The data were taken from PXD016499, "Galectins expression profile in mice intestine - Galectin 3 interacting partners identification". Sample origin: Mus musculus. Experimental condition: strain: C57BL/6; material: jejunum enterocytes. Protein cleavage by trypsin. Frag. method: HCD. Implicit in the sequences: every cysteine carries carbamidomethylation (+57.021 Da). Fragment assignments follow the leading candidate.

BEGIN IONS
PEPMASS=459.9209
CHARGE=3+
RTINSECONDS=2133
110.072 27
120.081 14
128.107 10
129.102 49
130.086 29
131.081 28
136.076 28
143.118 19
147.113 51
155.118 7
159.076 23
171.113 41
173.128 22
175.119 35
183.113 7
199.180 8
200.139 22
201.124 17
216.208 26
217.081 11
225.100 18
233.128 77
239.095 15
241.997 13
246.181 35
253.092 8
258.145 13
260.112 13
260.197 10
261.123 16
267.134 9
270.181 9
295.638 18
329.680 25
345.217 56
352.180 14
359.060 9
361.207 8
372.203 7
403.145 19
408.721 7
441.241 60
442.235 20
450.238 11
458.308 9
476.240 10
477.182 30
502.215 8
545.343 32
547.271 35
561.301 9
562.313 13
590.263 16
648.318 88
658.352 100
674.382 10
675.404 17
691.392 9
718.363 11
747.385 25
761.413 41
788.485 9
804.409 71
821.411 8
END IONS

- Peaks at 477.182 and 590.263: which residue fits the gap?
  The gap amounts to 113.081; the matching residue is leucine or isoleucine (L/I) at residue mass 113.084.

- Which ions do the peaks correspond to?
  147.113 (y1 +K), 260.197 (y2 +I), 562.313 (y5 +TNS), 675.404 (y6 +I), 788.485 (y7 +L), 253.092 (b2 +HD), 477.182 (b4 +SH), 239.095 (b4^2+), 590.263 (b5 +L), 295.638 (b5^2+), 352.180 (b6^2+ +L), 408.721 (b7^2+ +I), 129.102 (y1-18), 130.086 (y1-17), 450.238 (b8-18^2+), 225.100 (a2), 110.072 (immonium H)

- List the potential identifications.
  HDSHLLITNSIK [99%]

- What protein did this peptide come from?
  AP-1 complex subunit gamma-like 2 (Ap1g2, O88512), residues 98 to 109.

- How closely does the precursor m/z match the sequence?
  Theory gives m/z 459.9210; the error is then -0.2 ppm.